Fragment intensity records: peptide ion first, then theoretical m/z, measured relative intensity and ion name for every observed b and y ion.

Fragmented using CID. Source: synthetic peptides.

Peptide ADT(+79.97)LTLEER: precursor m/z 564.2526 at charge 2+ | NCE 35
(175.119 0.03) = y1;(187.071 0.04) = b2;(304.162 0.27) = y2;(368.085 0.13) = b3;(433.204 0.28) = y3;(471.221 0.02) = y7^2;(481.169 0.05) = b4;(528.734 0.03) = y8^2;(546.288 0.64) = y4;(582.217 0.11) = b5
(647.336 1.00) = y5;(695.301 0.02) = b6;(760.420 0.18) = y6;(824.344 0.03) = b7;(941.434 0.06) = y7;(953.386 0.02) = b8

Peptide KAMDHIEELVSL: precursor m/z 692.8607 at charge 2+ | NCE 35
(219.134 0.03) = y2;(318.202 0.02) = y3;(446.207 0.01) = b4;(477.721 0.03) = b8^2;(527.774 0.03) = y9^2;(534.263 0.31) = b9^2;(560.329 0.01) = y5;(583.797 1.00) = b10^2;(627.313 0.43) = b11^2;(825.392 0.03) = b7
(939.515 0.02) = y8;(954.435 0.04) = b8;(1054.542 0.01) = y9;(1067.519 0.10) = b9;(1166.587 0.14) = b10

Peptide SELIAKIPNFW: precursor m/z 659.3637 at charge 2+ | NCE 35
(205.097 0.06) = y1;(217.082 0.18) = b2;(330.166 0.45) = b3;(352.166 0.09) = y2;(443.250 0.27) = b4;(466.208 0.01) = y3;(514.287 0.22) = b5;(551.326 0.27) = y9^2;(557.319 0.26) = b10^2;(563.261 0.93) = y4
(642.382 0.18) = b6;(676.345 0.21) = y5;(755.466 0.93) = b7;(804.440 0.37) = y6;(852.519 0.03) = b8;(875.477 1.00) = y7;(966.562 0.09) = b9;(988.561 0.31) = y8;(1101.646 0.11) = y9;(1113.630 0.23) = b10

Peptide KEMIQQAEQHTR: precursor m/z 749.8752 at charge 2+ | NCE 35
(258.145 0.05) = b2;(276.167 0.07) = y2;(371.186 0.08) = y6^2;(389.185 0.04) = b3;(413.226 0.13) = y3;(499.244 0.02) = y8^2;(502.269 0.10) = b4;(541.284 0.27) = y4;(555.786 0.04) = y9^2;(612.296 0.09) = b10^2
(621.306 0.21) = y10^2;(630.328 0.06) = b5;(670.327 0.24) = y5;(685.828 0.30) = y11^2;(741.364 1.00) = y6;(758.387 0.03) = b6;(829.424 0.07) = b7;(869.422 0.38) = y7;(958.466 0.14) = b8;(997.481 0.52) = y8
(1086.525 0.07) = b9;(1110.565 0.19) = y9;(1223.584 0.08) = b10;(1241.606 0.14) = y10;(1324.631 0.06) = b11;(1370.648 0.04) = y11

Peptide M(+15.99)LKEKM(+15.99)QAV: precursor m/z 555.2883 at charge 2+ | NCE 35
(261.127 0.16) = b2;(389.222 0.11) = b3;(425.229 0.11) = y7^2;(461.230 0.16) = b7^2;(464.217 0.05) = y4;(496.749 1.00) = b8^2;(518.264 0.16) = b4;(592.312 0.11) = y5;(646.359 0.11) = b5;(721.355 0.21) = y6
(793.395 0.05) = b6;(849.450 0.16) = y7

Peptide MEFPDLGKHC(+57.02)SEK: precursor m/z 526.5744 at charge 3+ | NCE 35
(261.090 0.13) = b2;(262.113 0.02) = y4^2;(330.642 0.02) = y5^2;(408.159 0.05) = b3;(479.742 0.12) = y8^2;(505.212 0.03) = b4;(537.256 0.02) = y9^2;(585.782 0.16) = y10^2;(620.238 0.03) = b5;(651.784 0.02) = b11^2
(659.316 1.00) = y11^2;(660.277 0.17) = y5;(716.305 0.03) = b12^2;(723.838 0.41) = y12^2

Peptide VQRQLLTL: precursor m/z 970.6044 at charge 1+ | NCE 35
(346.234 0.01) = y3;(384.235 0.90) = b3;(459.318 0.01) = y4;(512.294 0.34) = b4;(587.376 0.05) = y5;(625.378 0.32) = b5;(738.462 0.89) = b6;(743.477 0.61) = y6;(839.510 1.00) = b7;(871.536 0.10) = y7

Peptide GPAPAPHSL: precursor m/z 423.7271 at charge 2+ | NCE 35
(155.081 0.24) = b2;(219.134 0.02) = y2;(226.119 0.45) = b3;(227.126 0.03) = y4^2;(311.171 0.21) = y6^2;(323.171 0.02) = b4;(346.690 0.19) = y7^2;(358.180 0.02) = b8^2;(394.208 0.07) = b5;(395.216 0.03) = y8^2
(453.246 0.09) = y4;(524.283 0.03) = y5;(621.336 1.00) = y6;(628.320 0.02) = b7;(692.373 0.13) = y7

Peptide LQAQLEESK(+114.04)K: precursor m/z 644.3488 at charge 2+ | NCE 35
(242.150 0.30) = b2;(313.187 0.14) = b3;(389.251 0.06) = y2;(424.230 0.06) = y6^2;(441.246 0.09) = b4;(476.283 0.25) = y3;(523.777 0.18) = y8^2;(554.330 0.11) = b5;(571.296 0.03) = b9^2;(587.807 0.39) = y9^2
(605.325 0.27) = y4;(683.372 0.07) = b6;(734.368 0.48) = y5;(812.415 0.07) = b7;(847.452 0.44) = y6;(899.447 0.02) = b8;(975.511 0.21) = y7;(1046.548 1.00) = y8;(1141.585 0.08) = b9

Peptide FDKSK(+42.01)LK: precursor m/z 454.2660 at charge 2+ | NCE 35
(147.113 0.14) = y1;(260.197 0.08) = y2;(263.103 0.24) = b2;(323.218 0.82) = y5^2;(324.671 0.02) = b5^2;(380.732 0.48) = y6^2;(391.198 0.05) = b3;(430.302 0.17) = y3;(478.230 0.04) = b4;(517.334 1.00) = y4
(645.429 0.83) = y5;(648.335 0.12) = b5;(760.456 0.25) = y6;(761.419 0.48) = b6

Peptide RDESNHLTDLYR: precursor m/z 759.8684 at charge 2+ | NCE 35
(272.135 0.08) = b2;(338.182 0.02) = y2;(370.160 0.02) = b6^2;(401.178 0.09) = b3;(426.702 0.02) = b7^2;(451.266 0.73) = y3;(459.246 0.02) = y7^2;(477.225 0.02) = b8^2;(488.210 0.02) = b4;(516.267 0.02) = y8^2
(534.739 0.22) = b9^2;(559.783 0.01) = y9^2;(566.293 0.04) = y4;(591.281 0.08) = b10^2;(602.253 0.08) = b5;(624.304 0.02) = y10^2;(667.341 0.05) = y5;(672.813 0.06) = b11^2;(681.818 0.06) = y11^2;(739.312 0.06) = b6
(780.425 0.05) = y6;(852.396 0.05) = b7;(917.484 0.10) = y7;(953.444 0.03) = b8;(1031.527 0.03) = y8;(1068.470 1.00) = b9;(1118.559 0.17) = y9;(1181.555 0.04) = b10;(1247.601 0.13) = y10;(1344.618 0.13) = b11
(1362.628 0.08) = y11